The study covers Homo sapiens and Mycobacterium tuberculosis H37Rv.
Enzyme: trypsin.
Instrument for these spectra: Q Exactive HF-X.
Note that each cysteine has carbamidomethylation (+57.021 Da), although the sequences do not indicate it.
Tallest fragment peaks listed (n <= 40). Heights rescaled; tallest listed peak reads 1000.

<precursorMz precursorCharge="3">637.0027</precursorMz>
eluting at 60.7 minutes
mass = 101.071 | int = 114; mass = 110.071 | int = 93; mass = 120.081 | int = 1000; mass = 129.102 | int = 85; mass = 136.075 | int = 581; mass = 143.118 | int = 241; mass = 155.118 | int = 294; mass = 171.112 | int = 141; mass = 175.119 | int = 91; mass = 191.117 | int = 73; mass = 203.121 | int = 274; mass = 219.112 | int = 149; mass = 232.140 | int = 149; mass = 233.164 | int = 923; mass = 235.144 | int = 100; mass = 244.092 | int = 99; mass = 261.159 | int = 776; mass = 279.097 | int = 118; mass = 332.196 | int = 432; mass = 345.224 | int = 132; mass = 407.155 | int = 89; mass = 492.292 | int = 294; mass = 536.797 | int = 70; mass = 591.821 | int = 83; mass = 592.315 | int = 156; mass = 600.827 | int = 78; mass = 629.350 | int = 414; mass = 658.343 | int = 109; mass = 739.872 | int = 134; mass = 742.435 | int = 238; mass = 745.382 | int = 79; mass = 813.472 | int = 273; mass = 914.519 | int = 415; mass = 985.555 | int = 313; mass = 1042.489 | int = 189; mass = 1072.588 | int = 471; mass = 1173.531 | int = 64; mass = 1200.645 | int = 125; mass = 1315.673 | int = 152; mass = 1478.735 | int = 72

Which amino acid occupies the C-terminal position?
Arginine, symbol R.

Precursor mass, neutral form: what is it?
1907.986 Da = 3 × (m/z − 1.00728).

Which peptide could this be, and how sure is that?
LFAVYDQSATALHFLGR
Assignment confidence: confident, 99%
Alternative assignments: none

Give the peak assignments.
ion	m/z
imm Q	101.07
imm H	110.07
imm F	120.08
imm Y	136.08
int. AV-CO	143.12
int. AV	171.11
y1	175.12
int. FA-CO	191.12
int. FA	219.11
y2	232.14
a2	233.16
int. DQ	244.09
b2	261.16
int. YD	279.10
b3	332.20
y3	345.22
int. YDQ	407.16
y4	492.29
y10²⁺	536.80
y11-H2O²⁺	591.82
y11-NH3²⁺	592.32
y11²⁺	600.83
y5	629.35
y12²⁺	658.34
y13²⁺	739.87
y6	742.44
y7	813.47
y8	914.52
y9	985.56
y10	1072.59
y11	1200.65
y12	1315.67
y13	1478.74

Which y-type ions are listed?
y1, y2, y3, y4, y5, y6, y7, y8, y9, y10, y11, y12 and y13.

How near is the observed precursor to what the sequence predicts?
The calculated m/z is 637.0037, so the error is -1.6 ppm.